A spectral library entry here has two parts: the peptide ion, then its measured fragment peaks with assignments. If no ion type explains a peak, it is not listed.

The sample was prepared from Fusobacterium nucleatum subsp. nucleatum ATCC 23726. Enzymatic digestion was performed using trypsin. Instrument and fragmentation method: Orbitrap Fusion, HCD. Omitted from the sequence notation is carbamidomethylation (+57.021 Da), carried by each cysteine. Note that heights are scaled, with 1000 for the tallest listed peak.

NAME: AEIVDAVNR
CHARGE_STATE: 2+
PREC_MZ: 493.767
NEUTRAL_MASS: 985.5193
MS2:
(102.055, 242) [Imm-E]; (158.093, 45) [y1-NH3]; (173.092, 641) [a2]; (175.119, 282) [y1]
(185.165, 217) [internal IV-CO]; (201.087, 878) [b2]; (213.160, 63) [internal IV]; (215.103, 50) [internal VD]
(215.140, 135) [internal EI-CO]; (243.135, 50) [internal EI]; (272.136, 201) [y2-NH3]; (286.141, 140) [internal VDA]
(286.177, 39) [a3]; (289.163, 79) [y2]; (314.172, 141) [b3]; (328.188, 52) [internal IVD]
(371.205, 45) [y3-NH3]; (388.231, 104) [y3]; (399.225, 43) [internal IVDA]; (442.242, 52) [y4-NH3]
(459.269, 910) [y4]; (557.270, 65) [y5-NH3]; (574.296, 1000) [y5]; (673.365, 862) [y6]
(786.449, 472) [y7]
$$$$
Conf.: almost certain